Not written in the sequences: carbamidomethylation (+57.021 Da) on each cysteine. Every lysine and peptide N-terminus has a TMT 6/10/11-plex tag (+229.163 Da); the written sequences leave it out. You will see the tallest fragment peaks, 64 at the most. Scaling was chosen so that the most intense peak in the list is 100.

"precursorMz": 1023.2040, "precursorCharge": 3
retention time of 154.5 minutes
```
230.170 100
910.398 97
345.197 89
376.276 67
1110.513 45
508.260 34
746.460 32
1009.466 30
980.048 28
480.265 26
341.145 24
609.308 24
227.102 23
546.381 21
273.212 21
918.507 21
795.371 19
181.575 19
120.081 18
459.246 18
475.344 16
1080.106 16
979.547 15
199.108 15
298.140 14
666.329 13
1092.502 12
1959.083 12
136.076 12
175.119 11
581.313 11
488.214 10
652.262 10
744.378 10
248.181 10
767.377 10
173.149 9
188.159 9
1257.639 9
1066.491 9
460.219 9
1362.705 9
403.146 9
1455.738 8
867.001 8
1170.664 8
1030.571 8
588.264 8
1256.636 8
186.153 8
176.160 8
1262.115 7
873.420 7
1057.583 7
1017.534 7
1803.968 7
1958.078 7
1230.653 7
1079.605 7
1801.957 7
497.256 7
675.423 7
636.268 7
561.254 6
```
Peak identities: {"230.170": "intact tag", "910.398": "b6", "345.197": "b1", "376.276": "y1", "1110.513": "b8", "508.260": "b2", "746.460": "y5", "1009.466": "b7", "980.048": "y16^2+i", "480.265": "a2", "341.145": "int(PEN)", "609.308": "b3", "227.102": "int(PE)", "546.381": "y3", "918.507": "y7", "795.371": "b5", "120.081": "immonium F", "475.344": "y2", "1080.106": "y18^2+i", "979.547": "y16^2", "199.108": "int(TP)", "666.329": "b4", "1092.502": "b8-H2O", "1959.083": "y16+i", "136.076": "immonium Y", "581.313": "a3", "488.214": "int(PENF)", "767.377": "a5", "403.146": "int(TGED)", "1170.664": "y9-NH3", "1057.583": "y8-NH3", "1017.534": "prec-NH3^3", "1958.078": "y16", "1079.605": "y18^2", "675.423": "y4"}
Sequence: DYTGEDVTPENFLAVLRGDAEAVK
P(correct): 99%
Molecular formula: C130[13C]8H217N31[15N]2O45 | Calculated mass: 3066.5915 Da | Matched intensity: 76% | Observed mass: 3066.590 Da | Order not fixed by the main ion series: P9-R17, G18-D19
Looks chimeric with: M[+15.9949]CDPGM[+15.9949]TAFEPEALGNLVEGLDFHR (3+), giving y1 175.119, y3 459.246, b3 652.262, y6 744.378, y7 873.420, y11 1256.636

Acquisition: The biological source of the sample is Mus musculus. Recorded for this sample: strain: C57BL/6J background; material: hippocampus; time: postnatal day 20; extract: total proteome (phospho-enrichment flow-through), high-pH reversed-phase fraction; tmt mix: 5 control and 5 Ndr1/2 double knockout hippocampi; fraction: high-pH fraction 4. The protease here was trypsin. Setup: Orbitrap Eclipse, HCD.